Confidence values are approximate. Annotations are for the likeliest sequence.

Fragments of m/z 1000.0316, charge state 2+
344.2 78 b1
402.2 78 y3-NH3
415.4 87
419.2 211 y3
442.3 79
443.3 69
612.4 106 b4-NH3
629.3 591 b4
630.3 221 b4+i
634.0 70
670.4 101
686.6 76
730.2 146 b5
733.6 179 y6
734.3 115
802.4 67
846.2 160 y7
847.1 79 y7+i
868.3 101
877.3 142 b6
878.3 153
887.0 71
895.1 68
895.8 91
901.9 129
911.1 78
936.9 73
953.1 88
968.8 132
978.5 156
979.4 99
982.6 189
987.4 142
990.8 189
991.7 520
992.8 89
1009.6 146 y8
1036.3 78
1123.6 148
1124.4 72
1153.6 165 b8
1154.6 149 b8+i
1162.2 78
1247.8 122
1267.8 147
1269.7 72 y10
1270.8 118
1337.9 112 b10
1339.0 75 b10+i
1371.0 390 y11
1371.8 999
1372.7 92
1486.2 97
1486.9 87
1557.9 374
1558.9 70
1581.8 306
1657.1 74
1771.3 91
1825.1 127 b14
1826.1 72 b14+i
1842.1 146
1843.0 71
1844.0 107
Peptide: (tmt)-NVADTFLYLAQDMLR
Probability correct: 99%
Not ruled out: -
Modifications: a TMT 6/10/11-plex tag on the N-terminus
Formula: C87[13C]4H144N21[15N]O26S
Error: +2.0 ppm
From protein: Ras-related protein Rab-21 (PAPYR_3603, A0ABQ8UM07)
Protein positions: 152-166
Protein's organism: Paratrimastix pyriformis
Neutral mass: 1998.049 Da
Order not shown by the fragments: V2-D4, Q11-D12, M13-L14

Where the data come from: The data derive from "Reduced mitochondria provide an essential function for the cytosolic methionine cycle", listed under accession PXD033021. The sample is from Paratrimastix pyriformis. Recorded for this sample: material: cells; tmt channels: differential centrifugation subcellular fractions (LOPIT). Digestion: trypsin. The spectra come from Orbitrap Fusion, and fragmentation was by CID. Fragments were measured at unit resolution, so match them within 0.5 m/z.